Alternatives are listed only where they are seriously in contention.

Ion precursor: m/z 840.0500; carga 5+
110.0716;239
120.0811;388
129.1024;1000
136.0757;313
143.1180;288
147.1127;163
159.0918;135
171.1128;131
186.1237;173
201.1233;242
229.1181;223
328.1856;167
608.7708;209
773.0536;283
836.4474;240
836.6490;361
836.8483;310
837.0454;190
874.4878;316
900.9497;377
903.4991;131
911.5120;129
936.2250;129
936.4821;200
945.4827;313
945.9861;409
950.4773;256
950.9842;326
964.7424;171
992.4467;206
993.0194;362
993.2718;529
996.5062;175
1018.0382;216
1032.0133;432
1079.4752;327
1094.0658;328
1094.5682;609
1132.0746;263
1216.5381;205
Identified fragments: 992.4467 (y9), 1079.4752 (y10), 1216.5381 (y11), 608.7708 (y11^2), 900.9497 (y17^2), 950.4773 (y18^2), 1032.0133 (y19^2), 1132.0746 (y21^2), 874.4878 (b16^2), 836.4474 (precursor-NH3^5), 328.1856 (internal-DLV), 110.0716 (H immonium), 136.0757 (Y immonium), 836.6490 (precursor-NH3^5 13C), 836.8483 (precursor-NH3^5 13C2), 837.0454 (precursor-NH3^5 13C3), 950.9842 (y18^2 13C)
Peptide: KVLLDGVQNPRAEDLVGKSLYVSATVILHSGSDMVQAER picked at isotope +1
Probability correct: 0.60
Lower-ranked matches: none found
Neutral mass: 4195.214 Da (M+1 peak)

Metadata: organism=Homo sapiens. Enzyme used for proteolysis: trypsin. Fragmentation technique: HCD.